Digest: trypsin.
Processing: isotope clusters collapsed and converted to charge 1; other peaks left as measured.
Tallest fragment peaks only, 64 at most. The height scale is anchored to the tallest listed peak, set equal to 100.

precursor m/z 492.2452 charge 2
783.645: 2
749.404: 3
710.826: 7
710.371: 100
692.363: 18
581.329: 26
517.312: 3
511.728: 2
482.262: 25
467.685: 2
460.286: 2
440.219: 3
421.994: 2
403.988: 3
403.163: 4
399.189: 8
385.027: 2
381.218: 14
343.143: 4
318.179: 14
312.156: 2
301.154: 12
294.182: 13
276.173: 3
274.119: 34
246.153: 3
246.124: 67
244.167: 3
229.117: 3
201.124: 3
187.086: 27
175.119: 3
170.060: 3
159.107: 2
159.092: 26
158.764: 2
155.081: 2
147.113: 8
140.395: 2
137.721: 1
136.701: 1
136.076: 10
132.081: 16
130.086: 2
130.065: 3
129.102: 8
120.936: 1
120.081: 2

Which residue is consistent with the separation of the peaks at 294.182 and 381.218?
The interval measures 87.036 and matches serine (S), residue mass 87.032.

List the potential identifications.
{"SWEVTSFK": "almost certain"}

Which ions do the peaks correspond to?
* 120.08 = immonium F
* 129.10 = y1-H2O
* 130.09 = y1-NH3
* 147.11 = y1
* 159.09 = immonium W
* 201.12 = internal-VT
* 229.12 = internal-EV
* 246.12 = a2
* 274.12 = b2
* 276.17 = y2-H2O
* 294.18 = y2
* 381.22 = y3
* 403.16 = b3
* 440.22 = y7-NH3²⁺
* 482.26 = y4
* 581.33 = y5
* 692.36 = y6-H2O
* 710.37 = y6

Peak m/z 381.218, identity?
m/z 381.218 = y3; the last 3 residues (SFK), charge 1+.